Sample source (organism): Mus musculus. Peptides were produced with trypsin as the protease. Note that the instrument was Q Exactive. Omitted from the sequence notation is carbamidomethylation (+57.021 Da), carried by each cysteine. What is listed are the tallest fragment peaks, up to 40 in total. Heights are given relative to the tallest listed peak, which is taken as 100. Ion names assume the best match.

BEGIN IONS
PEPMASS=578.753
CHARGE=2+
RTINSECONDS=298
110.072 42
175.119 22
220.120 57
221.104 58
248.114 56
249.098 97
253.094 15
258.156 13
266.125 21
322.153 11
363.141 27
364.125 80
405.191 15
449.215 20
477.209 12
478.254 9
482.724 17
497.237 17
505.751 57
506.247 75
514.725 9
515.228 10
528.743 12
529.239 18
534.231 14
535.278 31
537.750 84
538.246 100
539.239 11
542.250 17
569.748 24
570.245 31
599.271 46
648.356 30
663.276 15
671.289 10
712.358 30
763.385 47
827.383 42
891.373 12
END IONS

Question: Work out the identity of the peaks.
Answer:
- immonium H, 110.072
- y1, 175.119
- b2-H2O, 248.114
- b2-NH3, 249.098
- y2-CH4SO, 258.156
- b2, 266.125
- y2, 322.153
- b3-H2O, 363.141
- b3-NH3, 364.125
- y3-CH4SO, 405.191
- b4-NH3, 477.209
- y8-CH4SO 2+, 482.724
- y8 2+, 514.725
- y8 2+ isotope, 515.228
- b5-NH3, 534.231
- y4-CH4SO, 542.250
- prec-H2O 2+, 569.748
- prec-NH3 2+, 570.245
- y5-CH4SO, 599.271
- y5, 663.276
- b6-NH3, 671.289
- y6-CH4SO, 712.358
- y7-CH4SO, 827.383
- y7, 891.373

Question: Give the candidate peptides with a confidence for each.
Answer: QHDLGHM(+15.99)M(+15.99)R
Reliability: 0.99

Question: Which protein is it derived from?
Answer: Fibronectin (Fn1, P11276), residues 487 to 495.

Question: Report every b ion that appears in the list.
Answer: b2.